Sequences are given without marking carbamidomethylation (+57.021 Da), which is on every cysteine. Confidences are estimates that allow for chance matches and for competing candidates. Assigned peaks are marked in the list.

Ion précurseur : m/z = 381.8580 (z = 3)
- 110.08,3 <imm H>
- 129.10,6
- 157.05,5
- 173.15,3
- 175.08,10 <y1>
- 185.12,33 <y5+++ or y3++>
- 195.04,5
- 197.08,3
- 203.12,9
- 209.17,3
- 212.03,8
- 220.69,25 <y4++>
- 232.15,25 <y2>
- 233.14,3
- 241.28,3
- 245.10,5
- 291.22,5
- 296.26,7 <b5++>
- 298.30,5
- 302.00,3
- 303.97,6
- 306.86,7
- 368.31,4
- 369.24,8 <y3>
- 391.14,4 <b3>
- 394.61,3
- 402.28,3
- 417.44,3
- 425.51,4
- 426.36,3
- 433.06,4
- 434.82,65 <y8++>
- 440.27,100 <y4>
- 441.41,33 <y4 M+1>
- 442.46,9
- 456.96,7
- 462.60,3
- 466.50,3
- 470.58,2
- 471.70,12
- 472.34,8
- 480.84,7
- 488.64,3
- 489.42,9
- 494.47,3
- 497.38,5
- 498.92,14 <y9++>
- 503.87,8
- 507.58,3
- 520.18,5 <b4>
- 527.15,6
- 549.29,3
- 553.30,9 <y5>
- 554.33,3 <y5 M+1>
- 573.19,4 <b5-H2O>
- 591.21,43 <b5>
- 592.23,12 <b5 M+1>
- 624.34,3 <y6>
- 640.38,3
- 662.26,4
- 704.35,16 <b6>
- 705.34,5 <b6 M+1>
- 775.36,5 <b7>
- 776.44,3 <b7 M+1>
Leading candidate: M(+15.99)KDEAIAHGR
Certainty: firm
Modifications: oxidation on M1 | Elemental formula: C46H78N16O16S | Theoretical neutral mass: 1142.5502 Da | Precursor mass error: +1.7 ppm | Share of listed intensity explained: 68% | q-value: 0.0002 | Taxon: Bdellovibrio bacteriovorus | Neutral mass: 1142.552 Da | Order not fixed by the main ion series: none

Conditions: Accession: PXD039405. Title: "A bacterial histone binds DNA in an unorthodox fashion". Sample details: organism: Bdellovibrio bacteriovorus; material: cells; extract: sucrose gradient top fraction (soluble cytosolic proteins); method: LTQ Orbitrap Velos, CID, 120 min stepped gradient. The peptides result from digestion with trypsin. For these spectra the fragmentation method was CID. Expect fragment mass errors of up to 0.5 m/z.